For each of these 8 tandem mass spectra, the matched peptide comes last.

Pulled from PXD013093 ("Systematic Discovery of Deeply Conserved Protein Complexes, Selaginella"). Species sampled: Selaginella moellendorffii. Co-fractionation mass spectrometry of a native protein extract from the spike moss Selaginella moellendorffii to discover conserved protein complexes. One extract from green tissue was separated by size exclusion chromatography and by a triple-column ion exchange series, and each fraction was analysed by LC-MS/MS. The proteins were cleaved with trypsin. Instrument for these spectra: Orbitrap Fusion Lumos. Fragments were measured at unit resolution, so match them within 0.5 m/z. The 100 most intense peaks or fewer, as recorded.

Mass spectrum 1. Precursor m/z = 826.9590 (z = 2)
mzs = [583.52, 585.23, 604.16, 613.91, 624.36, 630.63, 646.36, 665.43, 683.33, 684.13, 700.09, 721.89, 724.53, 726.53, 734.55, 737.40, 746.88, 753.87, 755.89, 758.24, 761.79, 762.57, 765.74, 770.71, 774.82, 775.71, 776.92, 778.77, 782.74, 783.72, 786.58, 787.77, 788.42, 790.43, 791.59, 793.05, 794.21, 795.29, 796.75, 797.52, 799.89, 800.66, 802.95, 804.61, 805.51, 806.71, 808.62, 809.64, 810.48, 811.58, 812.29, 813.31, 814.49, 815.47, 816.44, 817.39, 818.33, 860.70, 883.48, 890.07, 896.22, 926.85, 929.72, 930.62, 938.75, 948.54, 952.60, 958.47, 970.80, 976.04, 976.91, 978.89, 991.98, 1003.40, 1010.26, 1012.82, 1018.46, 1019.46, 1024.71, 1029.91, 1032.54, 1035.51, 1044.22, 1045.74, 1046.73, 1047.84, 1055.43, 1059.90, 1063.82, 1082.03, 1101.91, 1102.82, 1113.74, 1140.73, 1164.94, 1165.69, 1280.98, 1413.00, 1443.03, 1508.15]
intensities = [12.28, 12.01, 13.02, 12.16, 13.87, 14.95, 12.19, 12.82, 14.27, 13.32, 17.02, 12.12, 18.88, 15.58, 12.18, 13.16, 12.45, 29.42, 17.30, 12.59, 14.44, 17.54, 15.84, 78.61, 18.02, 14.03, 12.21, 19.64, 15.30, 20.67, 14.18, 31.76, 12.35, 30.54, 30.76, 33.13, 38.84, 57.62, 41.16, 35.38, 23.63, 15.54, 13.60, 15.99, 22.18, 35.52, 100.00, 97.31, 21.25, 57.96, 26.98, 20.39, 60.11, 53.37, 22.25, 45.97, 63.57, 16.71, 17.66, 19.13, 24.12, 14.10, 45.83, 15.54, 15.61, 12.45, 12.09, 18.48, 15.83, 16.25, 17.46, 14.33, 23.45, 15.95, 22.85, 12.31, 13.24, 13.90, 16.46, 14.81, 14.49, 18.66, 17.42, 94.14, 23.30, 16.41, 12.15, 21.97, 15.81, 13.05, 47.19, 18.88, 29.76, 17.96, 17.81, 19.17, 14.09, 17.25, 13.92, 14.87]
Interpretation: IPVEIGDSPDKEILK
Confidence: 90%
Other candidates: n/a
Modifications: none | Intensity explained: 16%
Peak annotations: 770.71 y14++, 818.33 parent-H2O++, 811.58 b8, 1101.91 y10, 929.72 y8, 724.53 b7, 1102.82 y10 isotope, 930.62 y8 isotope, 630.63 y5, 1443.03 y13

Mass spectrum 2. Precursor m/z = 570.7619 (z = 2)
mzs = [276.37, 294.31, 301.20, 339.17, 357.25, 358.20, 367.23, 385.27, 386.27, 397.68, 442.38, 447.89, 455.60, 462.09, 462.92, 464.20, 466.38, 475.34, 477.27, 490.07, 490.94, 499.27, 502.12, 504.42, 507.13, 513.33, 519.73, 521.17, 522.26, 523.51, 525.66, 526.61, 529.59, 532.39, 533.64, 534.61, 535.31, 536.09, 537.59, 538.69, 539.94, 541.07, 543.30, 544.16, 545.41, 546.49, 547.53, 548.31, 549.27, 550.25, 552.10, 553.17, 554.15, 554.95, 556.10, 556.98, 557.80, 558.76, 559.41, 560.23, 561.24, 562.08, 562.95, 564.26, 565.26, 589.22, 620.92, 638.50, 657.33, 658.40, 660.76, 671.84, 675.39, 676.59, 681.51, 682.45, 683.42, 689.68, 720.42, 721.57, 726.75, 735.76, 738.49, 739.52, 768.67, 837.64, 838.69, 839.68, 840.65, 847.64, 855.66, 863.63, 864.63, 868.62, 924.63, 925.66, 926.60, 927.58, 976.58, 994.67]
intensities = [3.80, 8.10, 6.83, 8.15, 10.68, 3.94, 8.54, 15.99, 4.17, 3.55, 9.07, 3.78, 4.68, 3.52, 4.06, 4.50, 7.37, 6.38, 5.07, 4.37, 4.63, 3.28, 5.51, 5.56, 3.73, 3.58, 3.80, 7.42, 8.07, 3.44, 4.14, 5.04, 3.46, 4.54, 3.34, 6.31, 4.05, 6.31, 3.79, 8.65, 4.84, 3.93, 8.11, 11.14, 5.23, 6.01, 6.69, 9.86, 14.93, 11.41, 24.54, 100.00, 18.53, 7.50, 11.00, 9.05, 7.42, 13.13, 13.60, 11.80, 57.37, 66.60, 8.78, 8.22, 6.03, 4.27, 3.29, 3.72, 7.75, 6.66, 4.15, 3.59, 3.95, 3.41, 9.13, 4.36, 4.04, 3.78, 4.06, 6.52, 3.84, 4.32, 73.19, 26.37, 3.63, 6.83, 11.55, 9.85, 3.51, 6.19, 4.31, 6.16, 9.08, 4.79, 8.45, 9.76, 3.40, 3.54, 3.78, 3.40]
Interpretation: ESSVGQSGDFK
Confidence: 99%
Other candidates: n/a
Modifications: none | Intensity explained: 39%
Peak annotations: 553.17 y5, 738.49 y7, 562.08 parent-H2O++, 739.52 y7 isotope, 554.15 y5 isotope, 385.27 b4-H2O, 681.51 y6, 442.38 b5-H2O, 924.63 y9, 294.31 y2, 657.33 b7-H2O, 466.38 y4, 682.45 y6 isotope, 386.27 b4-H2O isotope, 720.42 y7-H2O, 675.39 b7, 976.58 b10-H2O

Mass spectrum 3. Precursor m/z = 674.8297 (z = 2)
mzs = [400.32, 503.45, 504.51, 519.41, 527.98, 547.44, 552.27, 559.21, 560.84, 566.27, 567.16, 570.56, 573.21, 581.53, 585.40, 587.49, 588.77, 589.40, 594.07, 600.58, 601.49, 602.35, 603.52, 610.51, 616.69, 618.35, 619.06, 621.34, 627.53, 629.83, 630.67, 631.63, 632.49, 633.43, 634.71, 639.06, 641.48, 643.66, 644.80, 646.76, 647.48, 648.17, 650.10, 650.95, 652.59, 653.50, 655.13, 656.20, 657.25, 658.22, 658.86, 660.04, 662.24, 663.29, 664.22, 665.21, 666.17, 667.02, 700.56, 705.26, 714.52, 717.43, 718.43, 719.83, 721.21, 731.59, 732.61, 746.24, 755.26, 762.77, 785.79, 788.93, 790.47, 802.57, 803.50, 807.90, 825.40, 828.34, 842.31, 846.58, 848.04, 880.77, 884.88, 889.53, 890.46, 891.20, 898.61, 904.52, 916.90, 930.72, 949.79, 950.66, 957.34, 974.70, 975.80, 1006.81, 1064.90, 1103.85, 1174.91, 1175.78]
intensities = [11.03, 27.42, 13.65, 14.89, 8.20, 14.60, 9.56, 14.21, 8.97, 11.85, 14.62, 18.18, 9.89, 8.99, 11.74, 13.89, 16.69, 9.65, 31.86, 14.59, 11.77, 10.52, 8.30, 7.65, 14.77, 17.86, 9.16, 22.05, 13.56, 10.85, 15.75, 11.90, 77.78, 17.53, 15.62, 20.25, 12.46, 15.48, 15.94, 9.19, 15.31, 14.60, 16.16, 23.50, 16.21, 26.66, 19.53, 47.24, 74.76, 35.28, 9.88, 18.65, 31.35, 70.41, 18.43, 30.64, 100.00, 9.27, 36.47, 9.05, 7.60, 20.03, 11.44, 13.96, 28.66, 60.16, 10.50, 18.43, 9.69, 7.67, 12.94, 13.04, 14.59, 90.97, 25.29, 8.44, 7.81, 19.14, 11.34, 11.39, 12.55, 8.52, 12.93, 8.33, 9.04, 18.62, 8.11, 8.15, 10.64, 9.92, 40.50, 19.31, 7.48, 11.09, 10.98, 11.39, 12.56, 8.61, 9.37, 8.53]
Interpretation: IGNDFAVEQAER
Confidence: 99%
Other candidates: n/a
Modifications: none | Intensity explained: 30%
Peak annotations: 666.17 parent-H2O++, 802.57 y7, 632.49 y5, 731.59 y6, 949.79 y8, 503.45 y4, 803.50 y7 isotope, 717.43 b7, 950.66 y8 isotope, 633.43 y5 isotope, 519.41 a5, 547.44 b5, 718.43 b7 isotope, 846.58 b8, 974.70 b9, 400.32 b4, 732.61 y6 isotope, 714.52 y6-NH3

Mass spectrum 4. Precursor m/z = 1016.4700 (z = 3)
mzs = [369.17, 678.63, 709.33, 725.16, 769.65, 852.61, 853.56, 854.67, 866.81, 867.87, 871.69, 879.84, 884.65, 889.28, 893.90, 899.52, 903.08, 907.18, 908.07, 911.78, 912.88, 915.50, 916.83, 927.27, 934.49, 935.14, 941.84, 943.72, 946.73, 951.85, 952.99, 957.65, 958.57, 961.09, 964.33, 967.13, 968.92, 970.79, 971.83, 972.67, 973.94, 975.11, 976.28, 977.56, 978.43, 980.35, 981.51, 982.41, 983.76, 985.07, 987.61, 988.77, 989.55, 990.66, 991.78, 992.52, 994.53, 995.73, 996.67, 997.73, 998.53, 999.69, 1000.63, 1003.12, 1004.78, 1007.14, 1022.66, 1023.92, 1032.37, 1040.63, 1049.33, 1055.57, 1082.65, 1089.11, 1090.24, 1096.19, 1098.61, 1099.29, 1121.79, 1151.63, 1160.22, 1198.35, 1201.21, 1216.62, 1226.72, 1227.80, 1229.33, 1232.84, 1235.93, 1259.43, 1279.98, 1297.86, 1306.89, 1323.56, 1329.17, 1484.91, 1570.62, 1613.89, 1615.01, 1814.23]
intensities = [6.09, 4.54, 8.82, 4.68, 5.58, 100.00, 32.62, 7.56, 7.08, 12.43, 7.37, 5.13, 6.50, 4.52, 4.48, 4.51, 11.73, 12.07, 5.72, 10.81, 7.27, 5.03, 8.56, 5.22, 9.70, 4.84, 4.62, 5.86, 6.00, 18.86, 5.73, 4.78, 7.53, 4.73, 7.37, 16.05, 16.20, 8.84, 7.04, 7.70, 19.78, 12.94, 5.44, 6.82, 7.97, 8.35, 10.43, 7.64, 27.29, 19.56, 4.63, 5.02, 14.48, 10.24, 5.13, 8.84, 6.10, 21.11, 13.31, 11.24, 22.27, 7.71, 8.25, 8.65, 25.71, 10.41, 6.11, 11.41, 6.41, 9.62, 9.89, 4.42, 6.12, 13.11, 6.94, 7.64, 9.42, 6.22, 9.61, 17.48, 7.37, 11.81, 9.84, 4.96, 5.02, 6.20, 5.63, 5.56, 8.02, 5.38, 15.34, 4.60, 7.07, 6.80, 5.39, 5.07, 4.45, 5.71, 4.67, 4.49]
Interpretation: ASSASEDVHENVEEEQANVAVPHQVSER
Confidence: 99%
Other candidates: n/a
Modifications: none | Intensity explained: 24%
Peak annotations: 852.61 y7, 853.56 y7 isotope, 1279.98 b24++, 907.18 b17++, 911.78 y16++, 1049.33 b20++, 934.49 y8-NH3, 1121.79 y10, 1098.61 b21++, 1082.65 y19++, 1022.66 y9, 1329.17 b25++, 1226.72 b12, 961.09 y17++

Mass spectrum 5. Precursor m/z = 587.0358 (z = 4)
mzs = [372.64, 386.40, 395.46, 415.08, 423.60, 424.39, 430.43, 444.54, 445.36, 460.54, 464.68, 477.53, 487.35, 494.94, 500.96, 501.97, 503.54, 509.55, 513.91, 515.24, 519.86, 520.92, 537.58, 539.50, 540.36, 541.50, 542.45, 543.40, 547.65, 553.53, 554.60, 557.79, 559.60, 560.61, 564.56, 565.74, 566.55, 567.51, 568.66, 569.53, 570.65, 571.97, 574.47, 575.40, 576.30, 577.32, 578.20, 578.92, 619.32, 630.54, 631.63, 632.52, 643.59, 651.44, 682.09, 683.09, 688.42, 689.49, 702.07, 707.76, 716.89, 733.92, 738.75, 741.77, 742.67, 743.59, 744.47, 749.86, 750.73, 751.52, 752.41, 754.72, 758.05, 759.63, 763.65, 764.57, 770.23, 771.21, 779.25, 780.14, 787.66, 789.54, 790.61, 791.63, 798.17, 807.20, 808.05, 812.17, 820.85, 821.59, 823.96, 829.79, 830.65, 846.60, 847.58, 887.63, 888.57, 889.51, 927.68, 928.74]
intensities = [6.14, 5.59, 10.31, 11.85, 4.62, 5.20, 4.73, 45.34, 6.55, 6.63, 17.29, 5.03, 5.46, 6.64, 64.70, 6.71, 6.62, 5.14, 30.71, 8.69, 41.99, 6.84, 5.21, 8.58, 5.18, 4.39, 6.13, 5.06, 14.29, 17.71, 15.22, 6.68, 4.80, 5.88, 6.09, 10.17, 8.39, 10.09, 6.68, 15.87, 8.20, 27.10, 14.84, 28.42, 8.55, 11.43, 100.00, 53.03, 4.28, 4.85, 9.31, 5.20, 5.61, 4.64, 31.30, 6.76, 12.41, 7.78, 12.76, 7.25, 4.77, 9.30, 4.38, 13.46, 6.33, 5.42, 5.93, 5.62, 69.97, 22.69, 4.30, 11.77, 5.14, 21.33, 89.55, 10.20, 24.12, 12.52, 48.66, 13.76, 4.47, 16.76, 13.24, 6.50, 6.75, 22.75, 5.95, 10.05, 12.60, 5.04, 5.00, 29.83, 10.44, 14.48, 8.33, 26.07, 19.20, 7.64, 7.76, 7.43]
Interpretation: KPWEFTGPTSHPEYVEANQK
Confidence: 95%
Other candidates: n/a
Modifications: none | Intensity explained: 22%
Peak annotations: 750.73 y13++, 500.96 y13+++, 779.25 y14++, 519.86 y14+++, 829.79 y15++ or b14++, 553.53 y15+++ or b14+++, 789.54 b6, 702.07 y12++, 688.42 y6 or b5

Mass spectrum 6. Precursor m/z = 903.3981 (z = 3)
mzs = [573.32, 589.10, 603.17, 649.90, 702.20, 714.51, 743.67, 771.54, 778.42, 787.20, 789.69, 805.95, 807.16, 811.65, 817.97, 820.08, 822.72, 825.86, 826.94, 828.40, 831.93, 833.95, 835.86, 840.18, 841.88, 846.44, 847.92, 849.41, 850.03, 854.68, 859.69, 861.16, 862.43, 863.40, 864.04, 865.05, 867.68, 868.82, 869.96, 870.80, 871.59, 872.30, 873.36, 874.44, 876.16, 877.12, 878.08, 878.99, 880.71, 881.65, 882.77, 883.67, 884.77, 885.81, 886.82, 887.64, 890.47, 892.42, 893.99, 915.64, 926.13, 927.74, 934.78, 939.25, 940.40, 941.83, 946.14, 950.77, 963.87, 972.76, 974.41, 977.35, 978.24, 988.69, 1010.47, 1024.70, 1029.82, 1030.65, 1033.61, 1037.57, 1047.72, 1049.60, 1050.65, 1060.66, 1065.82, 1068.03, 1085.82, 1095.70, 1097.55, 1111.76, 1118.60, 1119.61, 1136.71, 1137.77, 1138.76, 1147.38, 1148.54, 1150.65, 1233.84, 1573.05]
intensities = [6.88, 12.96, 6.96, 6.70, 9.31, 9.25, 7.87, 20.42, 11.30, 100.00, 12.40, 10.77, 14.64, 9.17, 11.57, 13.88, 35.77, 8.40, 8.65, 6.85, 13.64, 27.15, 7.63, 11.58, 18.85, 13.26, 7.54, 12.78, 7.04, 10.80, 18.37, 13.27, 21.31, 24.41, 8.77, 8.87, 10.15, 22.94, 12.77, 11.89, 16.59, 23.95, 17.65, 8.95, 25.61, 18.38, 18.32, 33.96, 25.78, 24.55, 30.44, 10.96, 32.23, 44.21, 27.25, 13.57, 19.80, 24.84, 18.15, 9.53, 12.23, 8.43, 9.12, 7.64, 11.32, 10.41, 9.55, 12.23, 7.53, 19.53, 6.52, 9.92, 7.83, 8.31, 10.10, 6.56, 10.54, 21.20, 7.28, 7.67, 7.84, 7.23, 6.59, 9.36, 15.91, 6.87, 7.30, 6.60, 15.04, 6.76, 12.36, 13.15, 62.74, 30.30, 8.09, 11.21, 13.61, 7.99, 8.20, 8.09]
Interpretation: M[Oxidation]YQGGGGAAAGGAAPGGGAGFGGGSGGSDGPGPK
Confidence: 90%
Other candidates: n/a
Modifications: oxidation on M1 | Intensity explained: 28%
Peak annotations: 787.20 y20++, 1136.71 b14, 822.72 y21++, 1137.77 b14 isotope, 880.71 b10, 771.54 y9, 972.76 y12, 1065.82 b13, 589.10 y14++, 1118.60 b14-H2O or b29-H2O++, 926.13 b24++, 950.77 y25++, 1029.82 y13, 915.64 y11, 714.51 y8, 1233.84 y15 or b15, 1573.05 y20, 1047.72 b13-H2O, 1037.57 a13

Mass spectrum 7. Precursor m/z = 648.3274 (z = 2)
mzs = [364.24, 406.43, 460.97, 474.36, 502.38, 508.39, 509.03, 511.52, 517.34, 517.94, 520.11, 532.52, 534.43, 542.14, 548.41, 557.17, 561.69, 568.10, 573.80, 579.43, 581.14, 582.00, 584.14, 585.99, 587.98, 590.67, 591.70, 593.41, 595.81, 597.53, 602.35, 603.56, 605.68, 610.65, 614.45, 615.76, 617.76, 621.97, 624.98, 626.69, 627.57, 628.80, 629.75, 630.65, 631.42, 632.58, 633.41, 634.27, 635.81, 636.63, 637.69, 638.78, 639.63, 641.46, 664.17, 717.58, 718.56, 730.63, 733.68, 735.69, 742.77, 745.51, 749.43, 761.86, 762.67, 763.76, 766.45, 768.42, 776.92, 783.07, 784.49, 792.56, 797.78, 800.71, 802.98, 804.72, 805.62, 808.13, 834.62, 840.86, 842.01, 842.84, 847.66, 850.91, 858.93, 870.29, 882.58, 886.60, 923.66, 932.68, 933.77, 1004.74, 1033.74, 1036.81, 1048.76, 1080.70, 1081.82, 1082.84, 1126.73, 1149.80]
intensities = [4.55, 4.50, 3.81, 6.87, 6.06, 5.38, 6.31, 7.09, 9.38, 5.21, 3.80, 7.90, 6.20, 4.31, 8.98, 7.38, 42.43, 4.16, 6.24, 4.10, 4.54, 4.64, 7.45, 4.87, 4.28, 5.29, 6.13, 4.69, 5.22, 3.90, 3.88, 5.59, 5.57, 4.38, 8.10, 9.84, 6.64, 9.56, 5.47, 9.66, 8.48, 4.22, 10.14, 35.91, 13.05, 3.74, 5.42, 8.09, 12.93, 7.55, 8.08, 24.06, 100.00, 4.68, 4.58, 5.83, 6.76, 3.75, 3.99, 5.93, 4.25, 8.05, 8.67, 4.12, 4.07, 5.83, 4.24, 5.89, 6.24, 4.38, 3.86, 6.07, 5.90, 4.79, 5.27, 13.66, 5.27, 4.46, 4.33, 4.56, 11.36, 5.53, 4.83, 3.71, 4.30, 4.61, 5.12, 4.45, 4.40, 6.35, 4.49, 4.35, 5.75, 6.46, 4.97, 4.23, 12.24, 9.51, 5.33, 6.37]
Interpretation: DFTQSSQEILK
Confidence: 99%
Other candidates: n/a
Modifications: none | Intensity explained: 20%
Peak annotations: 639.63 parent-H2O++, 630.65 y5, 517.34 y9++, 502.38 y4, 364.24 b3

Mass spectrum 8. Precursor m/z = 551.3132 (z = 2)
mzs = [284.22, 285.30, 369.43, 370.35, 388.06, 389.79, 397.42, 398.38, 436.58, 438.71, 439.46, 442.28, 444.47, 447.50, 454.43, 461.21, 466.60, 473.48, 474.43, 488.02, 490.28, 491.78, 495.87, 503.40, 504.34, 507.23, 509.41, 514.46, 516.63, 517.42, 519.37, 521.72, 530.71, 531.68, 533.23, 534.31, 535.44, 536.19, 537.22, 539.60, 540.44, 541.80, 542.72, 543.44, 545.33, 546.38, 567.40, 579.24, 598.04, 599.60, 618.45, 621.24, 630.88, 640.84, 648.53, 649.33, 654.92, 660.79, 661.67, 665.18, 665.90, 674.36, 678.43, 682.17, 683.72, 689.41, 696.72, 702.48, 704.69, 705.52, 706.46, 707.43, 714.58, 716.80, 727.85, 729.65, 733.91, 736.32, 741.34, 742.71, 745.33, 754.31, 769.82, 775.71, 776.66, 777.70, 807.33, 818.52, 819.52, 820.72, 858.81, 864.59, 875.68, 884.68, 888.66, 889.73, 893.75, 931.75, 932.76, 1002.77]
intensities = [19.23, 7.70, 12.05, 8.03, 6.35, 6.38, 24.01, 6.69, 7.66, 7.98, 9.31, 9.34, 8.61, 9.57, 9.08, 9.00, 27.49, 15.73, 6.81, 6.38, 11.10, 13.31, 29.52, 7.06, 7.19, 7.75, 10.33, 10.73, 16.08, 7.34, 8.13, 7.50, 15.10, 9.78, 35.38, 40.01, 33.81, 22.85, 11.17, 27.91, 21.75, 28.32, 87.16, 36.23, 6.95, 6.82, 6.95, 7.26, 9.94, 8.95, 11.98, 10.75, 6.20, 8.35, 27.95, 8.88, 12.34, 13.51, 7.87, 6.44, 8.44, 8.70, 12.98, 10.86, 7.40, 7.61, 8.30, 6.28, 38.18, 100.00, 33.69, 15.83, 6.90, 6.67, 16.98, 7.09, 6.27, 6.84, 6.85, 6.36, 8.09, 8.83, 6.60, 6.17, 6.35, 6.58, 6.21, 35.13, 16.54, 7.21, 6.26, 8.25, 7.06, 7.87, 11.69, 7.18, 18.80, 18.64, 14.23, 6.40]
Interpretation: VALLGLDSDAK
Confidence: 99%
Other candidates: n/a
Modifications: none | Intensity explained: 32%
Peak annotations: 705.52 y7, 542.72 parent-H2O++, 818.52 y8, 706.46 y7 isotope, 648.53 y6, 466.60 y9++, 397.42 b4, 284.22 b3, 931.75 y9, 819.52 y8 isotope, 932.76 y9 isotope, 369.43 a4, 454.43 b5, 884.68 b9, 436.58 b5-H2O, 567.40 b6, 398.38 b4 isotope, 1002.77 y10